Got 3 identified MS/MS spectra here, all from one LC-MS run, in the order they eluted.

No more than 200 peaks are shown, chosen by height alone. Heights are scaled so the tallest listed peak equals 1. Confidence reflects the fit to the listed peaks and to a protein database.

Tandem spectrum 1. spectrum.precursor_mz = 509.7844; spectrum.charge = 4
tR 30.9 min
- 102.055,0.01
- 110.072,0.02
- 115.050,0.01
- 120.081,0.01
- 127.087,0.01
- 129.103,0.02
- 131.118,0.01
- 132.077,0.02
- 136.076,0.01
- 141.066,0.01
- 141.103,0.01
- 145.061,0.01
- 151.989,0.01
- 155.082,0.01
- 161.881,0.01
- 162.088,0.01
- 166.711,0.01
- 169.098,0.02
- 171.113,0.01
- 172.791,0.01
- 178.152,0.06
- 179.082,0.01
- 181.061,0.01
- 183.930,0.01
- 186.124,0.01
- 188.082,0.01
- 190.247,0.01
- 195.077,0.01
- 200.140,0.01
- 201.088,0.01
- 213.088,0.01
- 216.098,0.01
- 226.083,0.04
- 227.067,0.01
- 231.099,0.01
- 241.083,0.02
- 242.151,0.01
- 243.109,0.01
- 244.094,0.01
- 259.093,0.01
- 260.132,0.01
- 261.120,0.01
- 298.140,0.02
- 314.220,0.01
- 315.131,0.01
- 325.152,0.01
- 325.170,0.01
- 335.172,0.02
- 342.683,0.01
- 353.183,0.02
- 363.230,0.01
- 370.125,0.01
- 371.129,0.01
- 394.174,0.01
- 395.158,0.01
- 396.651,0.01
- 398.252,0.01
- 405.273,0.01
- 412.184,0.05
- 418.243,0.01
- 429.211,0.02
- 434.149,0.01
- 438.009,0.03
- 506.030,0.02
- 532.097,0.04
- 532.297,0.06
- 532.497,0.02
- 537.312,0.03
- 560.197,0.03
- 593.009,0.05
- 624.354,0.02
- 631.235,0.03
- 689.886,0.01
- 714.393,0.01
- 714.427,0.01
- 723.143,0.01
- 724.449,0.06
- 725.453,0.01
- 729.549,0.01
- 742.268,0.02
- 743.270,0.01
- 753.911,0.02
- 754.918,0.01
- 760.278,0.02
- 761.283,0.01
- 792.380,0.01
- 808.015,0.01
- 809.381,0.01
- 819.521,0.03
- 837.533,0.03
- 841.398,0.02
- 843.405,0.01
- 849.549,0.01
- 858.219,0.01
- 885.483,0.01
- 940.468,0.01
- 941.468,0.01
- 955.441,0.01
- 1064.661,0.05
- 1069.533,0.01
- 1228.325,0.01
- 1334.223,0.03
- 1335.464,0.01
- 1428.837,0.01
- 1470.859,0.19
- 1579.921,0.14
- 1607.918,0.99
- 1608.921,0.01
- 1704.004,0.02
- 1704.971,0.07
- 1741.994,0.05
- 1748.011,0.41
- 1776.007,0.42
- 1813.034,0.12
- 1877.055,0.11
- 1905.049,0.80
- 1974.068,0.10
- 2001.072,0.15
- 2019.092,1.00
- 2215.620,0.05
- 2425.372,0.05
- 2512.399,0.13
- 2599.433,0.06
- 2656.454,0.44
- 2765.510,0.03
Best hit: IQRTPKIQVYSRHPAEN-[-0.9840], almost certain, 99%
Labelled peaks: 1607.918 -> b(13); 1905.049 -> b(16); 1776.007 -> b(15); 1748.011 -> a(15); 1470.859 -> b(12); 1579.921 -> a(13); 1877.055 -> a(16); 1704.971 -> b(14); 724.449 -> b(6); 412.184 -> y(4)-NH3; 1064.661 -> b(9); 837.533 -> b(7); 819.521 -> b(7)-H2O; 110.072 -> immonium H; 132.077 -> y(1); 169.098 -> internal PA; 429.211 -> y(4); 298.140 -> internal PAE; 136.076 -> immonium Y; 244.094 -> y(2)-NH3; 1608.921 -> b(13) 13C; 102.055 -> immonium E; 242.151 -> b(2); 115.050 -> y(1)-NH3; 955.441 -> y(8)-NH3; 792.380 -> y(7)-NH3; 141.103 -> internal PA-CO; 201.088 -> internal AE; 398.252 -> b(3); 243.109 -> y(2)-H2O; 315.131 -> y(3)-NH3; 261.120 -> y(2); 725.453 -> b(6) 13C

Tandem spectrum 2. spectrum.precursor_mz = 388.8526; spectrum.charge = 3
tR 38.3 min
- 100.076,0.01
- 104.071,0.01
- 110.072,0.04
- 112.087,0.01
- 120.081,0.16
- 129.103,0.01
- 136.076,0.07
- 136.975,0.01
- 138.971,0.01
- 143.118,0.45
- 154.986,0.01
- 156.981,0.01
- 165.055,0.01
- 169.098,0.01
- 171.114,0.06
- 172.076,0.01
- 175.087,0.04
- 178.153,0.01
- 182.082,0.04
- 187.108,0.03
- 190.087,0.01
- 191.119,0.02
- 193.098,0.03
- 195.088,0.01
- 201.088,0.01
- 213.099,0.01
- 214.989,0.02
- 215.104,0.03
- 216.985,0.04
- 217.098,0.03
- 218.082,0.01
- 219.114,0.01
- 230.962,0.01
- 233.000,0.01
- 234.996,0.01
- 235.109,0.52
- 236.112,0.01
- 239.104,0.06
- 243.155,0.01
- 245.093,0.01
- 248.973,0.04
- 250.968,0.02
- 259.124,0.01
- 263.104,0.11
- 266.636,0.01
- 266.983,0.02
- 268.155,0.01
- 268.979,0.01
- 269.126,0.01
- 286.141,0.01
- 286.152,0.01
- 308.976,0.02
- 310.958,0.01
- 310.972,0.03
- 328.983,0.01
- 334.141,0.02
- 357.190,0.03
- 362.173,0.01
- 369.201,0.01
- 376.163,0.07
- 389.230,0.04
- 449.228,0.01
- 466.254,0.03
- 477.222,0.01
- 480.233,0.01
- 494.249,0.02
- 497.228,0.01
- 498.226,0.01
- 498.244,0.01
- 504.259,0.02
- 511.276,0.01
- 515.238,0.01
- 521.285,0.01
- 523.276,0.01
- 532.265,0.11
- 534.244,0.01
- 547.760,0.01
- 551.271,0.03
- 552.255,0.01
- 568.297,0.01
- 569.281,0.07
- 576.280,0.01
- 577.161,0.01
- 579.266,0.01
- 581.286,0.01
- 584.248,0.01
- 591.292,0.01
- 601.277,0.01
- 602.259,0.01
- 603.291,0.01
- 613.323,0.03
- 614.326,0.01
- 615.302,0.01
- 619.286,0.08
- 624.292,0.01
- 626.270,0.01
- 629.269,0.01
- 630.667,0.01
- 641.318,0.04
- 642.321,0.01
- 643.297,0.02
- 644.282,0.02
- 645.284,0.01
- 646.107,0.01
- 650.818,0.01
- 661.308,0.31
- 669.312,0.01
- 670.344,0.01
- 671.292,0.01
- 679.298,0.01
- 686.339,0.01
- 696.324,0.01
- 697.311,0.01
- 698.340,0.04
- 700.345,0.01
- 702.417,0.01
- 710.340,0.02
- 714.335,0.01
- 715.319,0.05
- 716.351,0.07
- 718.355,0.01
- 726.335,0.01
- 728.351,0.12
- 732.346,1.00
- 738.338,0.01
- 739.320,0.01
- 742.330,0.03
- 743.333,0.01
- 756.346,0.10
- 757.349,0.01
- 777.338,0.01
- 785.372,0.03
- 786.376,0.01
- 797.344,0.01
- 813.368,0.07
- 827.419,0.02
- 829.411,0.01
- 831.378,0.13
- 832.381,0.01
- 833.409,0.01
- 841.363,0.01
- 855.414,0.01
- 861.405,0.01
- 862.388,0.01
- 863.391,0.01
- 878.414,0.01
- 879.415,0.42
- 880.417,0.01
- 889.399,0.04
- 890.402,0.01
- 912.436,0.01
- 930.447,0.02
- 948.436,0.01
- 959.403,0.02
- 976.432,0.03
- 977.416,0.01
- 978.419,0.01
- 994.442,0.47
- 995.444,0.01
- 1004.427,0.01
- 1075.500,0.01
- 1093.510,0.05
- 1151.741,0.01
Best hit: AVDFAERHGY, almost certain, 99%
Labelled peaks: 732.346 -> y(6); 235.109 -> internal DF-CO; 994.442 -> y(8); 143.118 -> a(2); 879.415 -> y(7); 661.308 -> y(5); 120.081 -> immonium F; 532.265 -> y(4); 263.104 -> internal DF; 136.076 -> immonium Y; 376.163 -> y(3); 171.114 -> b(2); 239.104 -> y(2); 715.319 -> y(6)-NH3; 1093.510 -> y(9); 182.082 -> y(1); 110.072 -> immonium H; 357.190 -> internal AER; 215.104 -> internal VD; 187.108 -> internal VD-CO; 976.432 -> y(8)-H2O; 334.141 -> internal DFA; 504.259 -> internal FAER; 191.119 -> internal FA-CO; 494.249 -> internal AERH; 643.297 -> y(5)-H2O; 644.282 -> y(5)-NH3; 714.335 -> y(6)-H2O; 515.238 -> y(4)-NH3; 861.405 -> y(7)-H2O; 195.088 -> internal HG; 219.114 -> internal FA; 977.416 -> y(8)-NH3; 286.152 -> internal ER; 362.173 -> internal VDF; 201.088 -> internal AE; 862.388 -> y(7)-NH3; 286.141 -> b(3); 480.233 -> internal ERHG; 995.444 -> y(8) 13C; 1075.500 -> y(9)-H2O; 266.636 -> y(4)++; 236.112 -> internal DF-CO 13C; 112.087 -> immonium R-NH3; 978.419 -> y(8)-NH3 13C; 880.417 -> y(7) 13C; 863.391 -> y(7)-NH3 13C; 645.284 -> y(5)-NH3 13C

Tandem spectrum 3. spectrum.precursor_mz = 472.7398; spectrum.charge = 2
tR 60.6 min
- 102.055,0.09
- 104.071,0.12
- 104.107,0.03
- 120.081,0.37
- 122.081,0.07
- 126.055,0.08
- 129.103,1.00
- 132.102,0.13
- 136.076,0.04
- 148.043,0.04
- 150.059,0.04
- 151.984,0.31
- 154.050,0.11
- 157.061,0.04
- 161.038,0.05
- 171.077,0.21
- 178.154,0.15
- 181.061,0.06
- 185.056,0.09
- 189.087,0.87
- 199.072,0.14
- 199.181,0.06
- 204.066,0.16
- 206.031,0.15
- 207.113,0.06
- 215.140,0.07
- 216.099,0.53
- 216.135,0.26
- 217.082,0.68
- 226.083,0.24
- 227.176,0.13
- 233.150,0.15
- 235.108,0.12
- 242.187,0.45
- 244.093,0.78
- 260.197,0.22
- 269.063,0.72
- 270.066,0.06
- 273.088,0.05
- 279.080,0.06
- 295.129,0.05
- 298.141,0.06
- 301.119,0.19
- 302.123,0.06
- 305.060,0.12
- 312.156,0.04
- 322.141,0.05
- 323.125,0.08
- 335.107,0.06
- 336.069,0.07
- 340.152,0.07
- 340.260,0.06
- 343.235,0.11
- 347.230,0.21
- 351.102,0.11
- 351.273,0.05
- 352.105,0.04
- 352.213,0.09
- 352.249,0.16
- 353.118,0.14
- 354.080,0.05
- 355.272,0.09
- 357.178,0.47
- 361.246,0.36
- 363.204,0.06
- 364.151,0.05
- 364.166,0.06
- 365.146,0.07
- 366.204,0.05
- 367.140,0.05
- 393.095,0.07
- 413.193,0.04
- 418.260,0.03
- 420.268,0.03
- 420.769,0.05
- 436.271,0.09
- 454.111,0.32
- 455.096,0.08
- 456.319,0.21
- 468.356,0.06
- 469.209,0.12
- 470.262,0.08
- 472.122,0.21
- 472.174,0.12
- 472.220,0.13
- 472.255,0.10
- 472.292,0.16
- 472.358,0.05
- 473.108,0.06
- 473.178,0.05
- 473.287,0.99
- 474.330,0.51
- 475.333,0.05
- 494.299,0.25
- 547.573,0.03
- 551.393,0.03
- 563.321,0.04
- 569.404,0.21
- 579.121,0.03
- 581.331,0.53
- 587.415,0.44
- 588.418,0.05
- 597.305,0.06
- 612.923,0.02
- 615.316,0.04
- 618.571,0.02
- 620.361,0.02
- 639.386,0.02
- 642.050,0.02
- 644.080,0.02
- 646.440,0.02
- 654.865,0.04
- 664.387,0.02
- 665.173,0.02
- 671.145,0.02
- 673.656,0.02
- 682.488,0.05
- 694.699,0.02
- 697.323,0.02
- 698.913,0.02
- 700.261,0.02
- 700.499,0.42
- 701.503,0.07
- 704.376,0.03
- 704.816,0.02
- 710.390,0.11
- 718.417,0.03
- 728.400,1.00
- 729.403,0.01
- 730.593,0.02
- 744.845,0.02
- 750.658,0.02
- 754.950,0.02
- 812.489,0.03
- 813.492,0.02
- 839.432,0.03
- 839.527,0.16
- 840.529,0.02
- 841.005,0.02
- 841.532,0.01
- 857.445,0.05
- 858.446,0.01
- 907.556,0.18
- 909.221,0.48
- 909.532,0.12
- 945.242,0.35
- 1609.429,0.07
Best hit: SEFSFSKL, almost certain, 99%
Labelled peaks: 728.400 -> y(6); 189.087 -> a(2); 217.082 -> b(2); 581.331 -> y(5); 242.187 -> y(2)-H2O; 120.081 -> immonium F; 494.299 -> y(4); 260.197 -> y(2); 347.230 -> y(3); 199.072 -> b(2)-H2O; 132.102 -> y(1); 469.209 -> internal FSFS; 710.390 -> y(6)-H2O; 102.055 -> immonium E; 363.204 -> internal FSK; 364.151 -> b(3); 857.445 -> y(7); 322.141 -> internal SFS; 563.321 -> y(5)-H2O; 839.432 -> y(7)-H2O; 858.446 -> y(7) 13C; 729.403 -> y(6) 13C
Looks chimeric with: NELILKTL/2 at m/z 472.29, with 233.150 -> y(2); 244.093 -> b(2); 357.178 -> b(3); 361.246 -> y(3); 470.262 -> b(4); 474.330 -> y(4); 587.415 -> y(5); 700.499 -> y(6); 812.489 -> b(7)

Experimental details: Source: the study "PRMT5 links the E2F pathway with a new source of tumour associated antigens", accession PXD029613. Taxonomy: Homo sapiens. Protease: none. Analysis was carried out on Orbitrap Fusion Lumos.